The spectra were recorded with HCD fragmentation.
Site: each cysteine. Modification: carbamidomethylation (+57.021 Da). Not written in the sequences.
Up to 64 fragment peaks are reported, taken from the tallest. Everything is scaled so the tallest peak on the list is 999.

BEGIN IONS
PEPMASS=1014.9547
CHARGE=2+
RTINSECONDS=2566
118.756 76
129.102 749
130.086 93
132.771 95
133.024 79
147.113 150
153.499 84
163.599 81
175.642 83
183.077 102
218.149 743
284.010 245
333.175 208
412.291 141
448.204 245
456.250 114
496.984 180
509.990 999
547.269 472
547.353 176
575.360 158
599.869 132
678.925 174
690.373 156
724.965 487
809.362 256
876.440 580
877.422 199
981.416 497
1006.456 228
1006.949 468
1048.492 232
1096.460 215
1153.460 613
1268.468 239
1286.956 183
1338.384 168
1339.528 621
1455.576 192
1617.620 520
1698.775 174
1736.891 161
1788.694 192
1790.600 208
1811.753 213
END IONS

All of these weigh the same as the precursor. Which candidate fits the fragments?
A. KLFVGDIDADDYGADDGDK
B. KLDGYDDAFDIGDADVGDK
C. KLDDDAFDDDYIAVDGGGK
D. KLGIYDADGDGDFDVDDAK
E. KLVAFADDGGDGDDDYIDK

KLGIYDADGDGDFDVDDAK, labeled D. Matched b and y ions stand at 1 for A, 1 for B, 1 for C, 18 for D and 3 for E.

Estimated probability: 0.99
Explained peaks:
* 147.113 = y1
* 218.149 = y2
* 333.175 = y3
* 448.204 = y4
* 547.269 = y5
* 809.362 = y7
* 981.416 = y9
* 1096.460 = y10
* 1153.460 = y11
* 1268.468 = y12
* 1339.528 = y13
* 1617.620 = y15
* 412.291 = b4
* 575.360 = b5
* 690.373 = b6
* 876.440 = b8
* 1048.492 = b10
* 1811.753 = b17
* 129.102 = y1-18
* 130.086 = y1-17
* 1006.456 = precursor-17^2+
* 1006.949 = precursor-17^2+ M+1